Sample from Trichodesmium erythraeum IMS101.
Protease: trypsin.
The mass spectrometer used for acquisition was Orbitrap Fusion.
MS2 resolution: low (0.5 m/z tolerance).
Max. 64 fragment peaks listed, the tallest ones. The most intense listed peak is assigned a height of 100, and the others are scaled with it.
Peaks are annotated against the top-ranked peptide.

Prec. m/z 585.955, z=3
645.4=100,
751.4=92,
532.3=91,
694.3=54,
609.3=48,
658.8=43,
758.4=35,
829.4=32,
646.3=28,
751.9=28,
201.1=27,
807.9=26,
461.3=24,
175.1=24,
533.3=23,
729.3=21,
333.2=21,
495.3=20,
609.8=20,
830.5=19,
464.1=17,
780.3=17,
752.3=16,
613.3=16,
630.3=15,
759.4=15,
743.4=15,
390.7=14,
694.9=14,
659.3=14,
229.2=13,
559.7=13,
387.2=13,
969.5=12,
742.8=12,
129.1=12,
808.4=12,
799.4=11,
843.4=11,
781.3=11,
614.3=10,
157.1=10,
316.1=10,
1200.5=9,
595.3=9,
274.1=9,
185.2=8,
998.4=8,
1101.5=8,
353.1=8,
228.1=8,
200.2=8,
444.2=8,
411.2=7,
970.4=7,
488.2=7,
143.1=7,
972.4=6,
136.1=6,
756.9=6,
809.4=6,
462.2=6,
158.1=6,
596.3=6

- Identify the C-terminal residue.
  Residue: arginine (R).

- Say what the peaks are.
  {"175.1": "y1 +R", "333.2": "y3 +AS", "461.3": "y4 +Q", "532.3": "y5 +A", "645.4": "y6 +L", "758.4": "y7 +L", "829.4": "y8 +A", "274.1": "b2 +IC(cam)", "595.3": "b5 +SYA", "780.3": "b7 +QG", "390.7": "b7(2+)", "464.1": "b8(2+) +M(ox)", "998.4": "b9 +A", "157.1": "y1-H2O", "316.1": "y3-NH3", "444.2": "y4-NH3", "136.1": "imm. Y", "462.2": "y4 isotope", "533.3": "y5 isotope", "646.3": "y6 isotope", "759.4": "y7 isotope", "830.5": "y8 isotope"}

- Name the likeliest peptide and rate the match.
  IC(cam)SYAQGM(ox)ALLAQASR
P(correct): 0.99
Competing matches: none

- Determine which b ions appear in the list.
  b2, b5, b7, b8 and b9.